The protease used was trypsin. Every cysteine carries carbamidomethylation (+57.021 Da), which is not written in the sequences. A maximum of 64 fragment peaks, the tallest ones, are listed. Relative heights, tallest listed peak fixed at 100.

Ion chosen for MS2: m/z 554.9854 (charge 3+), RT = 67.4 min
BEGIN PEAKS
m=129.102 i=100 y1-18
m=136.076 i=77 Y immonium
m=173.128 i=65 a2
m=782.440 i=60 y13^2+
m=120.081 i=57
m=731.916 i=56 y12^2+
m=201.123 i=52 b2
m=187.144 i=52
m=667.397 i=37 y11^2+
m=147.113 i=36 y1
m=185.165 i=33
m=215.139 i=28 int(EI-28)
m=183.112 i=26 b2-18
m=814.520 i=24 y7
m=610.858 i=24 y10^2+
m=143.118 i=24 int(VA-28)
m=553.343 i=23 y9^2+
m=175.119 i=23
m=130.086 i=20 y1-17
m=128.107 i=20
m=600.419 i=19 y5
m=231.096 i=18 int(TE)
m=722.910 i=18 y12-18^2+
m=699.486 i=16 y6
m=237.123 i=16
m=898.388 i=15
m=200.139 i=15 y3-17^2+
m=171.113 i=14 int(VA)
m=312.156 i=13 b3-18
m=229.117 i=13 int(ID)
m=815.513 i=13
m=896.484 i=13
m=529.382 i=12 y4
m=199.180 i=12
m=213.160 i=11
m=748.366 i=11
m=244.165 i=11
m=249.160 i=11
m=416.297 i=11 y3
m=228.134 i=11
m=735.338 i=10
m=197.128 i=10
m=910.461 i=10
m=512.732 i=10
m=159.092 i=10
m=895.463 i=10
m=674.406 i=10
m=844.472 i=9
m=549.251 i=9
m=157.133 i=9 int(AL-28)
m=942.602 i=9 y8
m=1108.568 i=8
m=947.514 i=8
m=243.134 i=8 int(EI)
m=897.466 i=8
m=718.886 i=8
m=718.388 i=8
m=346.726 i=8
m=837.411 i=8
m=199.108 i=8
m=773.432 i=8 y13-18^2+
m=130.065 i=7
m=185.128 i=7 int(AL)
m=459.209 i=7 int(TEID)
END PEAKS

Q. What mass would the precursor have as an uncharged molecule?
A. 1661.934 Da, i.e. (m/z − 1.00728) × 3.

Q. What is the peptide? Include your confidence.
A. VTEIDYKDVALLRK 0.99

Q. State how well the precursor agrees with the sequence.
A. Taking 554.9857 as the calculated m/z, the error equals -0.5 ppm.

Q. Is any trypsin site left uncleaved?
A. 2: after K7 and R13.

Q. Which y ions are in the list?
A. y1, y3, y4, y5, y6, y7, y8, y9, y10, y11, y12 and y13.